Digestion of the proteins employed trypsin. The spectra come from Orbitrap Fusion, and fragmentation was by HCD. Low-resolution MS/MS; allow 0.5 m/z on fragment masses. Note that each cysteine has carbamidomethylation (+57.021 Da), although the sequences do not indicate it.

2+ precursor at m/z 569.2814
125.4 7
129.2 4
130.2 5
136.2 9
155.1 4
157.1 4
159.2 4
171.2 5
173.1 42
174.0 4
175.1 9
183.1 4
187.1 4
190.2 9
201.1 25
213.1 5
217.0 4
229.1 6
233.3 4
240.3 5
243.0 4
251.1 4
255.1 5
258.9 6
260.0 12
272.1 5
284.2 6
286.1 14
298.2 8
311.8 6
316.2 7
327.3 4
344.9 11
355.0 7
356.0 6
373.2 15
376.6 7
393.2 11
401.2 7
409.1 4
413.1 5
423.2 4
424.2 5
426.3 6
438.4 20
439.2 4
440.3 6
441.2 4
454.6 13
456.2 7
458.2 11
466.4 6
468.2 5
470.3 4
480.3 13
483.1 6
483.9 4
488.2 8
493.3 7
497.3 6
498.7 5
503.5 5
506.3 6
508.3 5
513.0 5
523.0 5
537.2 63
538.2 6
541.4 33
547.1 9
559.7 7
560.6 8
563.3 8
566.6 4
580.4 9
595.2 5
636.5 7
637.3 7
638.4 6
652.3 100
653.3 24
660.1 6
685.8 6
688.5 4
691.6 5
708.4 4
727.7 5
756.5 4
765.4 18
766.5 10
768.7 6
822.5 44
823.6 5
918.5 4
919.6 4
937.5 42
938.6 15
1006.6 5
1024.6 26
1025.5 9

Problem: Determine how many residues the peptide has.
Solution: A total of 11 residues.

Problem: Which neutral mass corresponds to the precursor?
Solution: 1136.548 Da, i.e. (m/z − 1.00728) × 2.

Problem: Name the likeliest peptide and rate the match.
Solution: LSDGLDGSFAR (confidence 99%)

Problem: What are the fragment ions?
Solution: 173.1: a2, 175.1: y1, 183.1: b2-H2O, 201.1: b2, 229.1: y2-NH3, 298.2: b3-H2O, 316.2: b3, 373.2: b4, 393.2: y3, 480.3: y4, 537.2: y5, 538.2: y5 M+1, 560.6: p-H2O²⁺, 652.3: y6, 653.3: y6 M+1, 765.4: y7, 766.5: y7 M+1, 822.5: y8, 823.6: y8 M+1, 937.5: y9, 938.6: y9 M+1, 1006.6: y10-H2O, 1024.6: y10, 1025.5: y10 M+1

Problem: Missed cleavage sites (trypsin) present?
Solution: None were missed.

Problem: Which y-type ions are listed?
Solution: y1, y3, y4, y5, y6, y7, y8, y9 and y10.

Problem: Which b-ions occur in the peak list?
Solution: b2, b3 and b4.

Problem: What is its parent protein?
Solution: AAA family ATPase (BK022_25180, A0A1S1P0Q3), residues 67 to 77.